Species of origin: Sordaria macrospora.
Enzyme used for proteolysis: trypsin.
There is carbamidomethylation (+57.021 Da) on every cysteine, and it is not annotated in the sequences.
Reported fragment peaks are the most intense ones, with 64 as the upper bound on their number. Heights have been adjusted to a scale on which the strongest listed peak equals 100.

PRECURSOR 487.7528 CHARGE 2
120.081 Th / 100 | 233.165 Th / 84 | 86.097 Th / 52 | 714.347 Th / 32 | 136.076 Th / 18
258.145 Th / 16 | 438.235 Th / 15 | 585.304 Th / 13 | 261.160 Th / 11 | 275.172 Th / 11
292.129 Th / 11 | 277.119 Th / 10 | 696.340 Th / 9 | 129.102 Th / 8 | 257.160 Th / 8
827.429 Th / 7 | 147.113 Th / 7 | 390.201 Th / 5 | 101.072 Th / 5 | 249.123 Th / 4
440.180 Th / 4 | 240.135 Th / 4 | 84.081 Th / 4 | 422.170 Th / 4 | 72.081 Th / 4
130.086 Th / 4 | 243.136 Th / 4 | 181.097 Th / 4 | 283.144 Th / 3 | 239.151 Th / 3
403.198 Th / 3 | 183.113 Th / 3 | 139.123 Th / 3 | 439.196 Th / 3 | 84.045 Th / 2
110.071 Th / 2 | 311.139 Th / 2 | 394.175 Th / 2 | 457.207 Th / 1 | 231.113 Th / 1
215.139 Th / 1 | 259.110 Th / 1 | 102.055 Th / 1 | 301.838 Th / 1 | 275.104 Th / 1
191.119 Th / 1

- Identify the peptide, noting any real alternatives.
  1. FIEFYQK | firm

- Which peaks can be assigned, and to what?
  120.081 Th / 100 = immonium F | 233.165 Th / 84 = a2 | 86.097 Th / 52 = immonium L/I | 714.347 Th / 32 = y5 | 136.076 Th / 18 = immonium Y
258.145 Th / 16 = y2-NH3 | 438.235 Th / 15 = y3 | 585.304 Th / 13 = y4 | 261.160 Th / 11 = b2 | 275.172 Th / 11 = y2
292.129 Th / 11 = internal-YQ | 277.119 Th / 10 = internal-EF | 696.340 Th / 9 = y5-H2O | 129.102 Th / 8 = y1-H2O | 257.160 Th / 8 = y2-H2O
827.429 Th / 7 = y6 | 147.113 Th / 7 = y1 | 390.201 Th / 5 = b3 | 101.072 Th / 5 = immonium Q | 249.123 Th / 4 = internal-EF-CO
440.180 Th / 4 = internal-EFY | 240.135 Th / 4 = n/a | 84.081 Th / 4 = immonium K-NH3 | 422.170 Th / 4 = internal-EFY-H2O | 72.081 Th / 4 = n/a
130.086 Th / 4 = y1-NH3 | 243.136 Th / 4 = internal-IE | 181.097 Th / 4 = n/a | 283.144 Th / 3 = internal-FY-CO | 239.151 Th / 3 = n/a
403.198 Th / 3 = n/a | 183.113 Th / 3 = n/a | 139.123 Th / 3 = n/a | 439.196 Th / 3 = internal-FYQ | 84.045 Th / 2 = immonium E-H2O
110.071 Th / 2 = n/a | 311.139 Th / 2 = internal-FY | 394.175 Th / 2 = n/a | 457.207 Th / 1 = n/a | 231.113 Th / 1 = n/a
215.139 Th / 1 = internal-IE-CO | 259.110 Th / 1 = internal-EF-H2O | 102.055 Th / 1 = immonium E | 301.838 Th / 1 = n/a | 275.104 Th / 1 = n/a
191.119 Th / 1 = n/a

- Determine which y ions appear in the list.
  y1, y2, y3, y4, y5 and y6.